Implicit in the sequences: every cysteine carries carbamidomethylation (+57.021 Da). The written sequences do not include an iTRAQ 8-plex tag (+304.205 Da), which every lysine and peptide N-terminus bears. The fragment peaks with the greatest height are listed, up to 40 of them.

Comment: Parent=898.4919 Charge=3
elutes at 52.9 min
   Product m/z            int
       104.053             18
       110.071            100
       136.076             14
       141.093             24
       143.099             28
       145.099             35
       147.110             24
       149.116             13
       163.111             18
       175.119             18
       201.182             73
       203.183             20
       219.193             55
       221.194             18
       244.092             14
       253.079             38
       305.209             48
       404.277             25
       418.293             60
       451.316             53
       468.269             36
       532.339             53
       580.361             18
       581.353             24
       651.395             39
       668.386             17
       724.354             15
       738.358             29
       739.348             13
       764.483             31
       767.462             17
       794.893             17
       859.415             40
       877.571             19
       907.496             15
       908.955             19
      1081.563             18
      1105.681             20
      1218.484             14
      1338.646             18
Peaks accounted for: {"451.316": "y1", "580.361": "y2", "651.395": "y3", "764.483": "y4", "877.571": "y5", "1105.681": "y7", "418.293": "b1", "532.339": "b2", "907.496": "b5", "1081.563": "b7", "1338.646": "b9", "738.358": "b10²⁺", "794.893": "b11²⁺", "859.415": "b12²⁺", "908.955": "b13²⁺", "104.053": "M immonium", "110.071": "H immonium"}
First choice: INPFMSSPCHIEVILAEK
ID confidence: 0.99
Modified residues: only the fixed ones; Formula: C107[13C]14H197N29[15N]2O33S2; Mass error: -0.1 ppm; Share of listed intensity explained: 49%; Bond coverage: 13 of 17; From protein: Large ribosomal subunit protein uL22 (C7M84_005505, A0A423THI6); Position in protein: 136-153; Species: Penaeus vannamei; Precursor neutral mass: 2692.454 Da

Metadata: Taxonomy: Penaeus vannamei. Recorded for this sample: material: hepatopancreas; treatment: white spot syndrome virus infection; time: 12 h post infection. Peptides were produced with trypsin as the protease. The measurements were made on Q Exactive HF.